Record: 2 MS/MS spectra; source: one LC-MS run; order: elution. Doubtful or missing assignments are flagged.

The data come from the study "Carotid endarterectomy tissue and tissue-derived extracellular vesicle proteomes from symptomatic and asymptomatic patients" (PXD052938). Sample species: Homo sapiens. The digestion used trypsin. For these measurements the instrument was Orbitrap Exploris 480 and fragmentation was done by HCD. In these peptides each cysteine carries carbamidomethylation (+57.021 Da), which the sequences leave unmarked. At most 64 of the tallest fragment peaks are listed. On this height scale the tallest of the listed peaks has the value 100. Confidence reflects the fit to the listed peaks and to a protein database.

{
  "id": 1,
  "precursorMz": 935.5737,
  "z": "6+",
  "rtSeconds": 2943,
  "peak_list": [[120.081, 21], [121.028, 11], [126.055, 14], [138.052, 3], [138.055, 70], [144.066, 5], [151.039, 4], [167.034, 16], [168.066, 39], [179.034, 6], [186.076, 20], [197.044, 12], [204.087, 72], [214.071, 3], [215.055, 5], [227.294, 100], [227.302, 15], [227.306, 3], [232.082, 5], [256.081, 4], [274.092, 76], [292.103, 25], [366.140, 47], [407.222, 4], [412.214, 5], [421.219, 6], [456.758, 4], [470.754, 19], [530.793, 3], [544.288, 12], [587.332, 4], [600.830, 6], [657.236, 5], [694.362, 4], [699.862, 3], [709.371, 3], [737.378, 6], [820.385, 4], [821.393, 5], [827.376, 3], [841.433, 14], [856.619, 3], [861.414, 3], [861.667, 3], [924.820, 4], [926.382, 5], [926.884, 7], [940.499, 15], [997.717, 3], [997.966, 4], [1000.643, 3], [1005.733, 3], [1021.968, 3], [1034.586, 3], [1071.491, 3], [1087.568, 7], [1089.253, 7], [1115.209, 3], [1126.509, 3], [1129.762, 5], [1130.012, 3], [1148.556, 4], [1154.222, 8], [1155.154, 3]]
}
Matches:
1) RHAELSFVFLTDGVTGNDSLHESAHSM(ox)RK plus an N-glycan near 2351 Da; its composition is open, probability 90%
Assigned peaks: immonium F = 120.08; ox HexNAc fragment = 138.06; ox HexNAc fragment = 144.07; ox HexNAc-2H2O = 168.07; ox HexNAc-H2O = 186.08; ox HexNAc = 204.09; ox HexHexNAc = 366.14; b7-H2O^2+ = 412.21; b7^2+ = 421.22; b8^2+ = 470.75; b9^2+ = 544.29; b10^2+ = 600.83; b6 = 694.36; b12-H2O^2+ = 699.86; b13^2+ = 737.38; b7 = 841.43; b8 = 940.50; Y4^4+ = 997.72; Y4^4+ isotope = 997.97; b9 = 1087.57; Y1^3+ = 1154.22

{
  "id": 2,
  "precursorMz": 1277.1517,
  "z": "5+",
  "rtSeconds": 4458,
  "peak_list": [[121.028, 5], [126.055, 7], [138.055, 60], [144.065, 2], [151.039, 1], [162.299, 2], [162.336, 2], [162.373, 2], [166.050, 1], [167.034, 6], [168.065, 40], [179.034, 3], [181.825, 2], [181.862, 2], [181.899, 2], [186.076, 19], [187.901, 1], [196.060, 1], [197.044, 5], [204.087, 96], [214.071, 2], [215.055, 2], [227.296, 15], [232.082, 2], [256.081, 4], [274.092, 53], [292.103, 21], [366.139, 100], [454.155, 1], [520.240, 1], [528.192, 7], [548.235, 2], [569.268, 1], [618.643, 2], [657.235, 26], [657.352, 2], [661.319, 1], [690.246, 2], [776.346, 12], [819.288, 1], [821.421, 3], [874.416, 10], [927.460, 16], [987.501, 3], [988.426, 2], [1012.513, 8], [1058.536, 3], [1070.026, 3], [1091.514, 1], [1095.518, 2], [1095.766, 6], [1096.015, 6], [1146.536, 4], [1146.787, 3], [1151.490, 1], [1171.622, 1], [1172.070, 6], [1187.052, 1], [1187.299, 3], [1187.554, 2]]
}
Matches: no confident match